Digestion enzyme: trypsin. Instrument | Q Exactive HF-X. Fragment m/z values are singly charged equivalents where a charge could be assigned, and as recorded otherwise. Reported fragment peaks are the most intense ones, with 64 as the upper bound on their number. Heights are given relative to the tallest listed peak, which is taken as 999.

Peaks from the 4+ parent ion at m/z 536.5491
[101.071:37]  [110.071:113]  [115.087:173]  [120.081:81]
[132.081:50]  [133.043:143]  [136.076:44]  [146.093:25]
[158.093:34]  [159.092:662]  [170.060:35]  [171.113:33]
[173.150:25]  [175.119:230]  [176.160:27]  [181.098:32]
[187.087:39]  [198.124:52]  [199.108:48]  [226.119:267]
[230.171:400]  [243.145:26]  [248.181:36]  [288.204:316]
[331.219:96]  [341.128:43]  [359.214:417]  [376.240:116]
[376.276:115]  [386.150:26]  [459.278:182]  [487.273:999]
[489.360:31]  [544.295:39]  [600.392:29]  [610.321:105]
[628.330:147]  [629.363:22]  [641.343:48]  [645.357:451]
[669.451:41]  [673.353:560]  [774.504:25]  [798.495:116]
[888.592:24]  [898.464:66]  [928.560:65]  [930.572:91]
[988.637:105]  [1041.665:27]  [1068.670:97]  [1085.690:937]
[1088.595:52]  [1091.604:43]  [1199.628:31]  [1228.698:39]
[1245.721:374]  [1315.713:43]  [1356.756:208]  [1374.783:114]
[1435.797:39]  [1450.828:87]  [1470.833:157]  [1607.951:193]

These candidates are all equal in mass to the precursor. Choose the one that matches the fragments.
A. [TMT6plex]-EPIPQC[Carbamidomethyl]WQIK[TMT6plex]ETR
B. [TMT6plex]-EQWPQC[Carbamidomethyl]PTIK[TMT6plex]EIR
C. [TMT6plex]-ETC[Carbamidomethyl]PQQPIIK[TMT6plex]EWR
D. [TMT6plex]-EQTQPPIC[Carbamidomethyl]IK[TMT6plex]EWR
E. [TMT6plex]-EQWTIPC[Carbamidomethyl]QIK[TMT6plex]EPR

Chosen: B ([TMT6plex]-EQWPQC[Carbamidomethyl]PTIK[TMT6plex]EIR).

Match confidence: 99%
What each peak is:
ion	m/z
imm Q	101.071
imm C(cam)	133.043
y1-NH3	158.093
imm W	159.092
int PT-CO	171.113
y1	175.119
int PT-H2O	181.098
int PQ-CO	198.124
int PT	199.108
int PQ	226.119
cleaved tag	230.171
y2	288.204
a1	331.219
b1	359.214
int PQC[Carbamidomethyl]	386.150
a2	459.278
b2	487.273
int IK[TMT6plex]E	600.392
a3	645.357
int PTIK[TMT6plex]	669.451
b3	673.353
y4	774.504
int PTIK[TMT6plex]E	798.495
b5	898.464
y6	988.637
y7-NH3	1068.670
y7	1085.690
y8-NH3	1228.698
y8	1245.721
y9-NH3	1356.756
y10	1470.833